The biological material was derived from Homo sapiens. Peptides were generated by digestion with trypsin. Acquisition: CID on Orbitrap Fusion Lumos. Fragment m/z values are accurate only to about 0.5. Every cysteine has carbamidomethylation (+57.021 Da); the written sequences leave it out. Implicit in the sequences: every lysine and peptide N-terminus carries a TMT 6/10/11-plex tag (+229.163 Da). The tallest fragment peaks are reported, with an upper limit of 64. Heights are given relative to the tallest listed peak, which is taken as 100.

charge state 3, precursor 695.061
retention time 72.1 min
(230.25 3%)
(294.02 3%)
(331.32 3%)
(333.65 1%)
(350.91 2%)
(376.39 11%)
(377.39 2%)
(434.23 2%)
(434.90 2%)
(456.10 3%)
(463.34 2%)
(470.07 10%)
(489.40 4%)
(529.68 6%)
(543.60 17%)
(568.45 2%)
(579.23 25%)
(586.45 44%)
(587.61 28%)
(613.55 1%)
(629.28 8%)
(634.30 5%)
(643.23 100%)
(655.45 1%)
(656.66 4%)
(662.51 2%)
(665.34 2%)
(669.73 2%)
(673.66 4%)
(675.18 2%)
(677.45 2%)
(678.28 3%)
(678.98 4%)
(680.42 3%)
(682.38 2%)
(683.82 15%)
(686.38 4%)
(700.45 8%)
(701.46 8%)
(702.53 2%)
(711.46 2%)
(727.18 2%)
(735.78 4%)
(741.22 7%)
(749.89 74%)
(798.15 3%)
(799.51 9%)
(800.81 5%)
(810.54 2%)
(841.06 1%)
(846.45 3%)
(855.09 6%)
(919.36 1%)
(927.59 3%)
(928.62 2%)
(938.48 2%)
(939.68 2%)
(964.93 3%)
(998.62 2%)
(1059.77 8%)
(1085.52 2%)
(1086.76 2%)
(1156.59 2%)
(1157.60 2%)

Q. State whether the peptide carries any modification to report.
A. No, nothing to report.

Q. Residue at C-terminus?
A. K (lysine).

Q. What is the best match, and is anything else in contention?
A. GQHLSDAFAQVNPLK
Posterior probability: 99%

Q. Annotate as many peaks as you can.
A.
350.91  y(4)++
376.39  y(1)+
377.39  y(1)+ isotope
434.23  b(6)++
470.07  b(7)++
489.40  y(2)+
543.60  b(8)++
568.45  y(3)-H2O+
579.23  b(9)++
586.45  y(3)+
643.23  b(10)++
665.34  b(4)+
683.82  b(11)-H2O++ or b(11)-NH3++
700.45  y(4)+
798.15  b(13)++
799.51  y(5)+
927.59  y(6)+
928.62  y(6)+ isotope
938.48  b(7)+
998.62  y(7)+
1156.59  b(9)+

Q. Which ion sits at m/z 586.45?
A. m/z 586.45 is labelled y(3)+, which refers to the last 3 residues (PLK), charge 1+.

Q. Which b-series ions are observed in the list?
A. b4, b6, b7, b8, b9, b10 and b13.

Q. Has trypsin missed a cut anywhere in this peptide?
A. No.

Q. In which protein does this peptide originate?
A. Glutathione S-transferase theta-1 (GSTT1, P30711), residues 38 to 52.